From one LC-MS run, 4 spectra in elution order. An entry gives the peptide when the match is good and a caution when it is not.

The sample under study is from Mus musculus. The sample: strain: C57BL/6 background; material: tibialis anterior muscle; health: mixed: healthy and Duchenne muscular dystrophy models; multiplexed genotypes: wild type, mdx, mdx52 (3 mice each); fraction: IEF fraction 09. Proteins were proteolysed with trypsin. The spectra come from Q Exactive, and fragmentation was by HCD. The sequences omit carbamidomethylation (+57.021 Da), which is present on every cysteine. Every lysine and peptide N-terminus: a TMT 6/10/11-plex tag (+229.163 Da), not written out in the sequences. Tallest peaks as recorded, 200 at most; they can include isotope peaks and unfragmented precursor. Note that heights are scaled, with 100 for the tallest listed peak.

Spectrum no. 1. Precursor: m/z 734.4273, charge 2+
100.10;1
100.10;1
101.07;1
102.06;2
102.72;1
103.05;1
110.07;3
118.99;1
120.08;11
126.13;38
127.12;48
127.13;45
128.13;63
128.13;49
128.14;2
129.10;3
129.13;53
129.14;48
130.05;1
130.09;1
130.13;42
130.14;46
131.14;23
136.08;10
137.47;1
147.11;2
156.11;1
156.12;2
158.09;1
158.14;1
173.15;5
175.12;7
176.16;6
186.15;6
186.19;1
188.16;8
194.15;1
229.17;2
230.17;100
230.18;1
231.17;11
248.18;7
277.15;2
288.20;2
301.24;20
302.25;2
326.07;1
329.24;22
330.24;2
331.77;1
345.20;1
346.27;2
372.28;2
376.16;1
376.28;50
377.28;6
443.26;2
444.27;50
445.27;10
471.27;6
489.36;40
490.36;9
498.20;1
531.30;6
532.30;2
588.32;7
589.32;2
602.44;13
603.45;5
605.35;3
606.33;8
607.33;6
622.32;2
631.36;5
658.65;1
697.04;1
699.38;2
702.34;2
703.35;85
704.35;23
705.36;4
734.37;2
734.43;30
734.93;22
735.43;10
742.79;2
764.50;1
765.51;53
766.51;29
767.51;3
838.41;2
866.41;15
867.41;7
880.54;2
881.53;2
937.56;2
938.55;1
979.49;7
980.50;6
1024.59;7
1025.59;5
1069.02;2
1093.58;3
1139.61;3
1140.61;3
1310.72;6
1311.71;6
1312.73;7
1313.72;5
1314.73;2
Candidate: VDSGN[Deamidated]YILK (high)
Chemical formula: C61[13C]8H112N12[15N]2O20 | Bond coverage: 8 of 8 | Protein: Titin (Ttn, A2ASS6)
Marked peaks: y1+ = 376.28, y2+ = 489.36, y3+ = 602.44, y4+ = 765.51, y5+ = 880.54, y6+ = 937.56, y7+ = 1024.59, y8+ = 1139.61, b1+ = 329.24, b2+ = 444.27, b3+ = 531.30, b4+ = 588.32, b5+ = 703.35, b6+ = 866.41, b7+ = 979.49, a1+ = 301.24, a6+ = 838.41, p++ = 734.43, internal YI = 277.15, imm. Y = 136.08, intact tag = 230.17, reporter ion = 126.13, reporter ion = 127.12, reporter ion = 127.13, reporter ion = 128.13, reporter ion = 128.13, reporter ion = 128.14, reporter ion = 129.13, reporter ion = 129.14, reporter ion = 130.13, reporter ion = 130.14, reporter ion = 131.14, intact tag M+1 = 231.17, a1+ M+1 = 302.25, b1+ M+1 = 330.24, y1+ M+1 = 377.28, b2+ M+1 = 445.27, y2+ M+1 = 490.36, b3+ M+1 = 532.30, b4+ M+1 = 589.32, y3+ M+1 = 603.45, b5+ M+1 = 704.35, b5+ M+2 = 705.36, p++ M+1 = 734.93, p++ M+2 = 735.43, y4+ M+1 = 766.51, y4+ M+2 = 767.51, b6+ M+1 = 867.41, y5+ M+1 = 881.53, b7+ M+1 = 980.50, y7+ M+1 = 1025.59, y8+ M+1 = 1140.61

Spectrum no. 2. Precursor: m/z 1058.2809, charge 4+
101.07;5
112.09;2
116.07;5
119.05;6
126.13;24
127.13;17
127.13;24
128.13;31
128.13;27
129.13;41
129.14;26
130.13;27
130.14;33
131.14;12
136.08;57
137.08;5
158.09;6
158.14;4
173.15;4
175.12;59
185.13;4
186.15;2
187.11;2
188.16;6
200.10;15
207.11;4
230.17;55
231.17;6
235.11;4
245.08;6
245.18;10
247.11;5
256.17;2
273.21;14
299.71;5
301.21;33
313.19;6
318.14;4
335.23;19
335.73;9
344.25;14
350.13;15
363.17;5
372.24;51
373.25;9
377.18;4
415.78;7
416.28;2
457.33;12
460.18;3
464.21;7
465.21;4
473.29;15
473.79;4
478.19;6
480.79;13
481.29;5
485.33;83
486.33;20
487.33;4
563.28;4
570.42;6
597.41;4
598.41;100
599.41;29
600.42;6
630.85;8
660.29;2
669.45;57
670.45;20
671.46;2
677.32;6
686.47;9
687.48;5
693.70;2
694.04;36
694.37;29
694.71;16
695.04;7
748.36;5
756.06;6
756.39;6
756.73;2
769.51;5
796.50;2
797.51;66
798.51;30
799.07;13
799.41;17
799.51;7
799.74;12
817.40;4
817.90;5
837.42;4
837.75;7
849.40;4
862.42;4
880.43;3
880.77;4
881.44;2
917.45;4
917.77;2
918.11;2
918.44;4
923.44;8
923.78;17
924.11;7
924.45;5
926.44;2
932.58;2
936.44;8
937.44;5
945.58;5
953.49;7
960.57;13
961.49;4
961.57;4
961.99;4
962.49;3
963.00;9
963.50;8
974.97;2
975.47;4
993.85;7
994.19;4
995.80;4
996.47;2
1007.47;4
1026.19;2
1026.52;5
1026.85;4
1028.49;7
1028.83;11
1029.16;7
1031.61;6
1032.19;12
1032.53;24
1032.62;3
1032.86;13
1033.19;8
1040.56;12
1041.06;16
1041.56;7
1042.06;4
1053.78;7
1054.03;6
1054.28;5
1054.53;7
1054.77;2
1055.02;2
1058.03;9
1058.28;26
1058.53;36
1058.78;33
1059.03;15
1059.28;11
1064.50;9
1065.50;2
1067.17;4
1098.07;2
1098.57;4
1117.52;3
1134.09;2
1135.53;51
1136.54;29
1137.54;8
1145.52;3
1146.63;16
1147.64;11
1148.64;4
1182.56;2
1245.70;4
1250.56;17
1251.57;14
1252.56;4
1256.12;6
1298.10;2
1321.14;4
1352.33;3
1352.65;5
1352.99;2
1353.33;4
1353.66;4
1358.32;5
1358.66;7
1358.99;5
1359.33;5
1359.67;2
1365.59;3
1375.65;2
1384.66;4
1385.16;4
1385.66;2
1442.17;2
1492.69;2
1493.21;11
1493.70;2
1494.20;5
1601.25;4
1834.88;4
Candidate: AALLAQYADVTDEEDEADKKDDAGASTANVSSDR with an M+1 precursor (high)
Chemical formula: C168[13C]12H289N44[15N]3O69 | Bond coverage: 31 of 33 | Protein: Coiled-coil domain-containing protein 43 (Ccdc43, Q9CR29)
Marked peaks: y1+ = 175.12, y3+ = 377.18, y4+ = 464.21, y5+ = 563.28, y6+ = 677.32, y7+ = 748.36, y8+ = 849.40, y9+ = 936.44, y10+ = 1007.47, y11+ = 1064.50, y12+ = 1135.53, y13+ = 1250.56, y14+ = 1365.59, y16++ = 1040.56, y16+++ = 694.04, y17++ = 1098.07, y18+++ = 756.06, y19+++ = 799.07, y20+++ = 837.42, y21+++ = 880.43, y22++ = 1384.66, y22+++ = 923.44, y23++ = 1442.17, y24++ = 1492.69, y25+++ = 1028.49, b1+ = 301.21, b2+ = 372.24, b3+ = 485.33, b4+ = 598.41, b5+ = 669.45, b6+ = 797.51, b7+ = 960.57, b8+ = 1031.61, b9+ = 1146.63, b10+ = 1245.70, b15+ = 1834.88, b21+++ = 993.85, b22+++ = 1032.19, b25+++ = 1098.57, b33+++ = 1352.33, y1-NH3+ = 158.09, y6-NH3+ = 660.29, y12-H2O+ = 1117.52, a1+ = 273.21, a2+ = 344.25, a3+ = 457.33, a4+ = 570.42, a6+ = 769.51, a7+ = 932.58, p-NH3++++ = 1053.78, p++++ = 1058.03, internal AL = 185.13, internal VS = 187.11, internal AQ = 200.10, internal YA-CO = 207.11, internal YA = 235.11, internal DE = 245.08, internal LAQ = 313.19, internal YAD = 350.13, internal AQY = 363.17, internal DK = 473.29, internal QYAD = 478.19, internal DKKD = 945.58, imm. Q = 101.07, imm. R-NH3 = 112.09, imm. Y = 136.08, intact tag = 230.17, reporter ion = 126.13, reporter ion = 127.13, reporter ion = 127.13, reporter ion = 128.13, reporter ion = 128.13, reporter ion = 129.13, reporter ion = 129.14, reporter ion = 130.13, reporter ion = 130.14, reporter ion = 131.14, imm. Y M+1 = 137.08, intact tag M+1 = 231.17, b2+ M+1 = 373.25, y4+ M+1 = 465.21, b3+ M+1 = 486.33, b3+ M+2 = 487.33, b4+ M+1 = 599.41, b4+ M+2 = 600.42, b5+ M+1 = 670.45, b5+ M+2 = 671.46, y16+++ M+1 = 694.37, y16+++ M+2 = 694.71, y16+++ M+3 = 695.04, y18+++ M+1 = 756.39, y18+++ M+2 = 756.73, b6+ M+1 = 798.51, y19+++ M+1 = 799.41, b6+ M+2 = 799.51, y19+++ M+2 = 799.74, y20+++ M+1 = 837.75, y21+++ M+1 = 880.77, y22+++ M+1 = 923.78, y22+++ M+2 = 924.11, y22+++ M+3 = 924.45, y9+ M+1 = 937.44, b7+ M+1 = 961.57, b21+++ M+1 = 994.19, y25+++ M+1 = 1028.83, y25+++ M+2 = 1029.16, b22+++ M+1 = 1032.53, b8+ M+1 = 1032.62, b22+++ M+2 = 1032.86, b22+++ M+3 = 1033.19, y16++ M+1 = 1041.06, y16++ M+2 = 1041.56, y16++ M+3 = 1042.06, p-NH3++++ M+1 = 1054.03, p-NH3++++ M+2 = 1054.28, p-NH3++++ M+3 = 1054.53, p++++ M+1 = 1058.28, p++++ M+2 = 1058.53, p++++ M+3 = 1058.78, y11+ M+1 = 1065.50, y12+ M+1 = 1136.54, y12+ M+2 = 1137.54, b9+ M+1 = 1147.64, b9+ M+2 = 1148.64, y13+ M+1 = 1251.57, y22++ M+1 = 1385.16, y22++ M+2 = 1385.66

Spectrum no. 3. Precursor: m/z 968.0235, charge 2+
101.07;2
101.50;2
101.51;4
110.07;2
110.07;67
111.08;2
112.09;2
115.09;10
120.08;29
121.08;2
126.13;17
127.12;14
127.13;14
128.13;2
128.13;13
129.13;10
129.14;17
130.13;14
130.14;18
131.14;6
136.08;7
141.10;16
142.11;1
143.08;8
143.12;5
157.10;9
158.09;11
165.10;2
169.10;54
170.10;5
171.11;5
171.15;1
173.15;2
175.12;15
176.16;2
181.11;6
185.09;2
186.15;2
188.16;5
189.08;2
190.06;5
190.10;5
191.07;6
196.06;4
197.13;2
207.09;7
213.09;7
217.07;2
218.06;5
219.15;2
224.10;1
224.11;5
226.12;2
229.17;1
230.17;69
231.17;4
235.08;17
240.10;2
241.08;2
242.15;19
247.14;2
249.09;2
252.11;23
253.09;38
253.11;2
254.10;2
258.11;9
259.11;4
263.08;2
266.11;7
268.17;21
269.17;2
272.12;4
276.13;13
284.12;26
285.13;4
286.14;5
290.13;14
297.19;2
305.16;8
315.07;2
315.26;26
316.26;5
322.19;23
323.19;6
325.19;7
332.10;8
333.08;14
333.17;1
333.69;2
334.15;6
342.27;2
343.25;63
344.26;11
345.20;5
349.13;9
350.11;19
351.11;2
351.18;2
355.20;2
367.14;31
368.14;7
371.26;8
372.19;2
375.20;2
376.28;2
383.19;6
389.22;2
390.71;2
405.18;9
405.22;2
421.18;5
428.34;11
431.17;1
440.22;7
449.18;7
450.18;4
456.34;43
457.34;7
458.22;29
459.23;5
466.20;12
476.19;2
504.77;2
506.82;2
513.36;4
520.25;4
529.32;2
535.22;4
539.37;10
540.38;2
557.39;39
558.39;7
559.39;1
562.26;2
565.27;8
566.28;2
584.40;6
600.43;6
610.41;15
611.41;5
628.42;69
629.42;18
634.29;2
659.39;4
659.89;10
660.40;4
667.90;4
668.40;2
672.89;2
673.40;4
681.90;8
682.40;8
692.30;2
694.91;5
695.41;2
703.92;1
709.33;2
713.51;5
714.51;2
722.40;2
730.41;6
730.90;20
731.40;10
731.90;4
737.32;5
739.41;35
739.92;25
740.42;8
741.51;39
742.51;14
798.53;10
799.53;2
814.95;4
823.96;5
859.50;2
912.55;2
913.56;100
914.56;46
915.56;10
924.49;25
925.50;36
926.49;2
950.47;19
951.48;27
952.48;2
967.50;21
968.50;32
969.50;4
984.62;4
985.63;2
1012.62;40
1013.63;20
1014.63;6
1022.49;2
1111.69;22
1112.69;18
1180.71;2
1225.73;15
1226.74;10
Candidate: LITAIGDVVNHDPAVGD (high)
Chemical formula: C82[13C]4H140N21[15N]O28 | Bond coverage: 14 of 16 | Protein: Glycogen phosphorylase, muscle form (Pygm, Q9WUB3)
Marked peaks: y2+ = 191.07, y3+ = 290.13, y5+ = 458.22, y10+ = 1022.49, b1+ = 343.25, b2+ = 456.34, b3+ = 557.39, b4+ = 628.42, b5+ = 741.51, b6+ = 798.53, b7+ = 913.56, b8+ = 1012.62, b9+ = 1111.69, b10+ = 1225.73, b11++ = 681.90, b12++ = 739.41, y3-H2O+ = 272.12, y5-H2O+ = 440.22, y7-H2O+ = 692.30, b3-H2O+ = 539.37, b4-H2O+ = 610.41, b11-H2O++ = 672.89, b12-H2O++ = 730.41, b12-NH3++ = 730.90, b14-NH3++ = 814.95, a1+ = 315.26, a2+ = 428.34, a4+ = 600.43, a5+ = 713.51, a8+ = 984.62, internal PA-CO = 141.10, internal IG-CO = 143.12, internal VG = 157.10, internal PA = 169.10, internal IG = 171.11, internal DP-CO = 185.09, internal DP = 213.09, internal NH-CO = 224.11, internal AIG = 242.15, internal NH = 252.11, internal HD = 253.09, internal PAV = 268.17, internal DPA = 284.12, internal IGD = 286.14, internal PAVG = 325.19, internal VNH = 351.18, internal NHD = 367.14, internal DPAV = 383.19, internal HDPA = 421.18, internal VNHD = 466.20, imm. H = 110.07, intact tag = 230.17, reporter ion = 126.13, reporter ion = 127.12, reporter ion = 127.13, reporter ion = 128.13, reporter ion = 128.13, reporter ion = 129.13, reporter ion = 129.14, reporter ion = 130.13, reporter ion = 130.14, reporter ion = 131.14, imm. H M+1 = 111.08, internal PA-CO M+1 = 142.11, internal PA M+1 = 170.10, intact tag M+1 = 231.17, internal NH M+1 = 253.11, internal HD M+1 = 254.10, internal PAV M+1 = 269.17, internal DPA M+1 = 285.13, a1+ M+1 = 316.26, b1+ M+1 = 344.26, internal NHD M+1 = 368.14, b2+ M+1 = 457.34, y5+ M+1 = 459.23, b3-H2O+ M+1 = 540.38, b3+ M+1 = 558.39, b3+ M+2 = 559.39, b4-H2O+ M+1 = 611.41, b4+ M+1 = 629.42, b11++ M+1 = 682.40, a5+ M+1 = 714.51, b12-NH3++ M+1 = 731.40, b12-NH3++ M+2 = 731.90, b12++ M+1 = 739.92, b12++ M+2 = 740.42, b5+ M+1 = 742.51, b6+ M+1 = 799.53, b7+ M+1 = 914.56, b7+ M+2 = 915.56, a8+ M+1 = 985.63, b8+ M+1 = 1013.63, b8+ M+2 = 1014.63, b9+ M+1 = 1112.69, b10+ M+1 = 1226.74

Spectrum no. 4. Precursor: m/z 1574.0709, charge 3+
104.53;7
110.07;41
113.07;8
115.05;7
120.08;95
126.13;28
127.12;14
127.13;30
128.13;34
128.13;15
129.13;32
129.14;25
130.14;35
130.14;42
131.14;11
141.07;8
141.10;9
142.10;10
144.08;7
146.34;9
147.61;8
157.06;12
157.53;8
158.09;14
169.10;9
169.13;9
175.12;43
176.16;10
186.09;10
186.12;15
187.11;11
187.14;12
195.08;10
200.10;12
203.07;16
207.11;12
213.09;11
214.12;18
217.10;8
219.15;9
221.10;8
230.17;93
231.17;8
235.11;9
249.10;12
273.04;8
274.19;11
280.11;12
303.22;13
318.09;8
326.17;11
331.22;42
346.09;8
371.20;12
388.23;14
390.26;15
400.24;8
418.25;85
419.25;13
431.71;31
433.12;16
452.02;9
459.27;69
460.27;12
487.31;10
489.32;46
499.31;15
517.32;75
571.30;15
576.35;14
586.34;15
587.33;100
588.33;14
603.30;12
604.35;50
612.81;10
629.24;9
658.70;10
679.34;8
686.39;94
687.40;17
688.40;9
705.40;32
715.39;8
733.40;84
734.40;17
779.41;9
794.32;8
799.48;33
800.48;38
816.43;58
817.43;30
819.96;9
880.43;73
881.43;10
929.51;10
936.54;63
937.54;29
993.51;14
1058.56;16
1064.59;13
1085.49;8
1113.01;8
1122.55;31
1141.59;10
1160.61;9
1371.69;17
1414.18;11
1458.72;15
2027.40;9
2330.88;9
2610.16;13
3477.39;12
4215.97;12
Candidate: TSVSEM[Oxidation]LETLSDDDFVN[Deamidated]VASFNSNAQDVSCFQHLVQANVR (very low); or TSVSEM[Oxidation]LETLSDDDFVNVASFN[Deamidated]SNAQDVSCFQHLVQANVR (very low); or TSVSEM[Oxidation]LETLSDDDFVNVASFNSN[Deamidated]AQDVSCFQHLVQANVR (very low); or TSVSEM[Oxidation]LETLSDDDFVNVASFNSNAQ[Deamidated]DVSCFQHLVQANVR (very low)
Protein: Voltage-dependent calcium channel subunit alpha-2/delta-1 (Cacna2d1, O08532)
Marked peaks for the first candidate: y1+ = 175.12, y2+ = 274.19, y3+ = 388.23, y4+ = 459.27, y5+ = 587.33, y6+ = 686.39, y7+ = 799.48, y7++ = 400.24, y8+ = 936.54, y9+ = 1064.59, y11+ = 1371.69, y12+ = 1458.72, y13++ = 779.41, b1+ = 331.22, b2+ = 418.25, b3+ = 517.32, b4+ = 604.35, b5+ = 733.40, b6+ = 880.43, b7+ = 993.51, b8+ = 1122.55, y1-NH3+ = 158.09, y3-NH3+ = 371.20, b3-H2O+ = 499.31, b4-H2O+ = 586.34, b5-H2O+ = 715.39, b6-CH4SO+ = 816.43, b7-CH4SO+ = 929.51, b8-CH4SO+ = 1058.56, a1+ = 303.22, a2+ = 390.26, a3+ = 489.32, a4+ = 576.35, a5+ = 705.40, internal SV-H2O = 169.10, internal NA = 186.09, internal NV-CO = 186.12, internal SV = 187.11, internal AQ = 200.10, internal SD = 203.07, internal SF-CO = 207.11, internal NV = 214.12, internal SF-H2O = 217.10, internal SF = 235.11, internal SDD = 318.09, internal DDD = 346.09, internal SDDD = 433.12, imm. H = 110.07, imm. F = 120.08, intact tag = 230.17, reporter ion = 126.13, reporter ion = 127.12, reporter ion = 127.13, reporter ion = 128.13, reporter ion = 128.13, reporter ion = 129.13, reporter ion = 129.14, reporter ion = 130.14, reporter ion = 130.14, reporter ion = 131.14, intact tag M+1 = 231.17, b2+ M+1 = 419.25, y4+ M+1 = 460.27, y5+ M+1 = 588.33, y6+ M+1 = 687.40, y6+ M+2 = 688.40, b5+ M+1 = 734.40, b6-CH4SO+ M+1 = 817.43, b6+ M+1 = 881.43, y8+ M+1 = 937.54